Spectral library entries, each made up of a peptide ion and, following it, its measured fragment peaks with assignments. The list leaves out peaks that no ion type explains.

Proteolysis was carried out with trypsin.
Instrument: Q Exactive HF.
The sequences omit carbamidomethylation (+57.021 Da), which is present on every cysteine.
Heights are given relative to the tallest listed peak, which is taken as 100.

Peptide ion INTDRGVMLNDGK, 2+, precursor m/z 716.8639
129.102:56% y(1)-18
130.086:9% y(1)-17
147.112:33% y(1)
186.123:20% y(2)-18
204.135:100% y(2)
228.134:16% b(2)
319.162:36% y(3)
416.175:5% y(4)-17
433.202:33% y(4)
495.264:9% y(9)(2+)
546.288:17% y(5)
603.300:7% y(11)(2+)
660.317:20% y(12)(2+)
677.325:19% y(6)
707.859:10% parent-18(2+)
708.354:46% parent-17(2+)
728.401:6% a(7)
756.396:9% b(7)
887.440:41% b(8)
972.525:9% a(9)
1000.513:32% b(9)
1114.561:30% b(10)
1229.591:77% b(11)
1286.610:25% b(12)
Estimated confidence: 99%

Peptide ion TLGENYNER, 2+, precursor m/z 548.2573
84.045:3% E-18 immonium
86.097:18% L/I immonium
102.055:5% E immonium
136.075:9% Y immonium
143.118:10% internal-LG-28
171.113:4% internal-LG
175.119:14% y(1)
187.071:4% internal-GE
187.144:100% a(2)
215.139:14% b(2)
272.161:3% b(3)
418.203:4% y(3)
539.255:2% parent-18(2+)
581.267:4% y(4)
695.310:13% y(5)
824.348:4% y(6)
864.339:1% y(7)-17
881.375:58% y(7)
Estimated confidence: 99%